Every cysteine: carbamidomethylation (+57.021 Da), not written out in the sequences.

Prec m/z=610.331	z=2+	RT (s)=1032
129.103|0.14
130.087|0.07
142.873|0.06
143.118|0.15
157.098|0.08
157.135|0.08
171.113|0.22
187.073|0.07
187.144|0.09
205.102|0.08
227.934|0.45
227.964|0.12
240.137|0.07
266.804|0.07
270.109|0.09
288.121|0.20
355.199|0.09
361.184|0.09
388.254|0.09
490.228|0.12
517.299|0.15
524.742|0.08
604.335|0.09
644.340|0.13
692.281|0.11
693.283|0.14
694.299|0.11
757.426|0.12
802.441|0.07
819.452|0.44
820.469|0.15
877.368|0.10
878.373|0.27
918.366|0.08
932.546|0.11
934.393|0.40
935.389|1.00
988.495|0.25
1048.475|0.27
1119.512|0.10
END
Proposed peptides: {"ADTISKSELQK": 0.99}
Molecular formula: C51H90N14O20; Matched intensity: 23%; Bond coverage: 6 of 10; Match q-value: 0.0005; Protein: Septin-10 (Septin10, Q8C650)
What each peak is: 388.254 -> y3, 517.299 -> y4, 604.335 -> y5, 819.452 -> y7, 932.546 -> y8, 187.073 -> b2, 288.121 -> b3, 129.103 -> y1-H2O, 130.087 -> y1-NH3, 802.441 -> y7-NH3, 270.109 -> b3-H2O
Likely interfering peptide: VAIGGQSDEGER [z=2] - 171.113 -> b2, 361.184 -> y3, 490.228 -> y4, 877.368 -> y8, 934.393 -> y9

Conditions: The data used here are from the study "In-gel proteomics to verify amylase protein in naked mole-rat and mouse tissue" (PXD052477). The study covers Mus musculus and Heterocephalus glaber. The sample: extract: in-gel tryptic digest. Cleaved with trypsin. Acquisition: HCD on Orbitrap Exploris 480.